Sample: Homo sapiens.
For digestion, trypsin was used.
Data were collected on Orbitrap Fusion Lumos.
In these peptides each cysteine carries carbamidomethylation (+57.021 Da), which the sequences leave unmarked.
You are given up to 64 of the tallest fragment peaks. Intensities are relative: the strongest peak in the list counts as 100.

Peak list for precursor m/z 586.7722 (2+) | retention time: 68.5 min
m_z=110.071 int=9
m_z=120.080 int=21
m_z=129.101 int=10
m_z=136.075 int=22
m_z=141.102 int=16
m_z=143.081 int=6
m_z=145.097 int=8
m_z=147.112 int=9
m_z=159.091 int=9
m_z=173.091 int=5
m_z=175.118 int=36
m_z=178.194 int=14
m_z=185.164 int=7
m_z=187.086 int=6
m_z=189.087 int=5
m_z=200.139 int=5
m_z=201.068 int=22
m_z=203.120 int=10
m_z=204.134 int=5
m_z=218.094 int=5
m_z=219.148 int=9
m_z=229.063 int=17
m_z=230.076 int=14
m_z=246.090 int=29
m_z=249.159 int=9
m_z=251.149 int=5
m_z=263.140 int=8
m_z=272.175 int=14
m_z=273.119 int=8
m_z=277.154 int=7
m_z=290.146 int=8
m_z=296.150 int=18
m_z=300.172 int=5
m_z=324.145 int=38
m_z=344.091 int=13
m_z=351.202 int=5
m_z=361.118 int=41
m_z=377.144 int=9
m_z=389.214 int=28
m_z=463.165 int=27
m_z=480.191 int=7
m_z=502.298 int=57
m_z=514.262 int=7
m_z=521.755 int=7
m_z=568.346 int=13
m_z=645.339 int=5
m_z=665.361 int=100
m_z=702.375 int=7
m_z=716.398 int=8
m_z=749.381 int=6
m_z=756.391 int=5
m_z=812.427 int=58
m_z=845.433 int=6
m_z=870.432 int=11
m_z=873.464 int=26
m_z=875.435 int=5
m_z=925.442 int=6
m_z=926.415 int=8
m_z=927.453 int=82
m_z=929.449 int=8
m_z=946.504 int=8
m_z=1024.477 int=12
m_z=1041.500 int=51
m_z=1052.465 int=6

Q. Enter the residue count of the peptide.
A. 9 residues long.

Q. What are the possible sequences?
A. MNDFYIVDR [near certain]

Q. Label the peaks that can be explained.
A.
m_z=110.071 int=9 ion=none
m_z=120.080 int=21 ion=immonium F
m_z=129.101 int=10 ion=none
m_z=136.075 int=22 ion=immonium Y
m_z=141.102 int=16 ion=none
m_z=143.081 int=6 ion=none
m_z=145.097 int=8 ion=none
m_z=147.112 int=9 ion=none
m_z=159.091 int=9 ion=none
m_z=173.091 int=5 ion=none
m_z=175.118 int=36 ion=y1
m_z=178.194 int=14 ion=none
m_z=185.164 int=7 ion=none
m_z=187.086 int=6 ion=none
m_z=189.087 int=5 ion=none
m_z=200.139 int=5 ion=none
m_z=201.068 int=22 ion=none
m_z=203.120 int=10 ion=none
m_z=204.134 int=5 ion=none
m_z=218.094 int=5 ion=a2
m_z=219.148 int=9 ion=none
m_z=229.063 int=17 ion=b2-NH3
m_z=230.076 int=14 ion=int. ND
m_z=246.090 int=29 ion=b2
m_z=249.159 int=9 ion=int. YI-CO
m_z=251.149 int=5 ion=none
m_z=263.140 int=8 ion=none
m_z=272.175 int=14 ion=none
m_z=273.119 int=8 ion=y2-NH3
m_z=277.154 int=7 ion=int. YI
m_z=290.146 int=8 ion=y2
m_z=296.150 int=18 ion=none
m_z=300.172 int=5 ion=none
m_z=324.145 int=38 ion=none
m_z=344.091 int=13 ion=b3-NH3
m_z=351.202 int=5 ion=none
m_z=361.118 int=41 ion=b3
m_z=377.144 int=9 ion=int. NDF
m_z=389.214 int=28 ion=y3
m_z=463.165 int=27 ion=none
m_z=480.191 int=7 ion=none
m_z=502.298 int=57 ion=y4
m_z=514.262 int=7 ion=none
m_z=521.755 int=7 ion=none
m_z=568.346 int=13 ion=none
m_z=645.339 int=5 ion=none
m_z=665.361 int=100 ion=y5
m_z=702.375 int=7 ion=none
m_z=716.398 int=8 ion=none
m_z=749.381 int=6 ion=none
m_z=756.391 int=5 ion=none
m_z=812.427 int=58 ion=y6
m_z=845.433 int=6 ion=none
m_z=870.432 int=11 ion=none
m_z=873.464 int=26 ion=none
m_z=875.435 int=5 ion=none
m_z=925.442 int=6 ion=none
m_z=926.415 int=8 ion=none
m_z=927.453 int=82 ion=y7
m_z=929.449 int=8 ion=none
m_z=946.504 int=8 ion=none
m_z=1024.477 int=12 ion=y8-NH3
m_z=1041.500 int=51 ion=y8
m_z=1052.465 int=6 ion=none

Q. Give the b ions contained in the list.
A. b2 and b3.

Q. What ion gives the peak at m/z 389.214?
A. The ion y3 gives the peak at m/z 389.214; it corresponds to the last 3 residues (VDR), charge 1+.

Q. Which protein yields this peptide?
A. Anoctamin-6 (ANO6, Q4KMQ2), residues 191 to 199.

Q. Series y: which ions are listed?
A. y1, y2, y3, y4, y5, y6, y7 and y8.